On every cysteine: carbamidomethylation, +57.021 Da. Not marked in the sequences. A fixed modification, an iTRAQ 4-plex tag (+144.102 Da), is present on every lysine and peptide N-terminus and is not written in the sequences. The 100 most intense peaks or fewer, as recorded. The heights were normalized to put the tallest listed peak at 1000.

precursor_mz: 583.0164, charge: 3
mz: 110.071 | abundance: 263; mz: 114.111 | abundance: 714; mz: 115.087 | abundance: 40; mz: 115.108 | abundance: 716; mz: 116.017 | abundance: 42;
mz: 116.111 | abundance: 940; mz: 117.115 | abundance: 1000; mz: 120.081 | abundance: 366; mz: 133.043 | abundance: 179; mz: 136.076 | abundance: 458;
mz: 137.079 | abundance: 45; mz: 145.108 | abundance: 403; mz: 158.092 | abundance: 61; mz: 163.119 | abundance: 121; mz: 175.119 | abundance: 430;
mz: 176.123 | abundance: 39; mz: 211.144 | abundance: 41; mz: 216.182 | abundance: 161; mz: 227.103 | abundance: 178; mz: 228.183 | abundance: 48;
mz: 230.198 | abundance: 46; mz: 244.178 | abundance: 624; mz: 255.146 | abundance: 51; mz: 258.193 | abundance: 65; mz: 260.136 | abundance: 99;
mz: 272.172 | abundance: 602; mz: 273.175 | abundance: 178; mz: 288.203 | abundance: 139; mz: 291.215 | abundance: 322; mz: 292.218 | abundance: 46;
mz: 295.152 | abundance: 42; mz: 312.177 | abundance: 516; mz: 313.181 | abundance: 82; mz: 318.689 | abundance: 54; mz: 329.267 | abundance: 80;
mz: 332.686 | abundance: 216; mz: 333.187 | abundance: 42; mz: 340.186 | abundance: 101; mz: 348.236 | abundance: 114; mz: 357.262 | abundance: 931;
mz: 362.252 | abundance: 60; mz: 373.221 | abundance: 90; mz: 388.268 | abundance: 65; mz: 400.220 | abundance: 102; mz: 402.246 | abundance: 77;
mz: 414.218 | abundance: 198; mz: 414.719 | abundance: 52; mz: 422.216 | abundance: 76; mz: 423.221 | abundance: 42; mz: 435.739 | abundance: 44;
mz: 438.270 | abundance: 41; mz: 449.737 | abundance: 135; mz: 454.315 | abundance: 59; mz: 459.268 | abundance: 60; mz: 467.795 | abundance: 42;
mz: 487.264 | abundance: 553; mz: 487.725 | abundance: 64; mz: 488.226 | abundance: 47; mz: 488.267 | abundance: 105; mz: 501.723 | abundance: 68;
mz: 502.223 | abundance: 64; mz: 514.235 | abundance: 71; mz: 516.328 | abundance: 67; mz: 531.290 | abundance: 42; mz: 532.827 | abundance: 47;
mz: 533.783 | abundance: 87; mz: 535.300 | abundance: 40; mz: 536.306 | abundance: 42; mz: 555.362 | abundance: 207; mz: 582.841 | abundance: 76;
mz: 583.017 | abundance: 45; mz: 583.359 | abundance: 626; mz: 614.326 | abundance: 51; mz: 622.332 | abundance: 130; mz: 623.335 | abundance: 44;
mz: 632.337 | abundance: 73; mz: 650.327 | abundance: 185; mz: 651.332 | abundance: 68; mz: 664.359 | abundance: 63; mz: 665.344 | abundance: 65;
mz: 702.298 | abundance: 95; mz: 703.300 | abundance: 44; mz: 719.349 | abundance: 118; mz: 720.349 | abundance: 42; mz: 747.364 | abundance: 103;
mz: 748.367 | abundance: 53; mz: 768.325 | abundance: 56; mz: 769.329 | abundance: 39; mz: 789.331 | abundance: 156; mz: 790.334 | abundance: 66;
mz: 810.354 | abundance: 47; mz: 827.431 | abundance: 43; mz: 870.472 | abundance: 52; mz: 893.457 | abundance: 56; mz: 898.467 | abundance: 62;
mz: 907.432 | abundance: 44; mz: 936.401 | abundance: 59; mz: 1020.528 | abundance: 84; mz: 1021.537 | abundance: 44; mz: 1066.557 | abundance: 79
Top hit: LQAQLDEELKK
Match confidence: 0.55
Next best: none close
Fragment ions: y1 = 291.215 | y5^2 = 467.795 | b1 = 258.193 | a1 = 230.198 | parent^3 = 583.017 | cleaved tag = 145.108 | tag reporter = 114.111 | tag reporter = 115.108 | tag reporter = 116.111 | tag reporter = 117.115 | y1 isotope = 292.218

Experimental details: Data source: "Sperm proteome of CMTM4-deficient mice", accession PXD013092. The sample analysed here came from Mus musculus. Conditions of this sample: material: sperm; itraq mix: Cmtm4 knockout and wild type. Enzyme used for proteolysis: trypsin. Acquired on Q Exactive.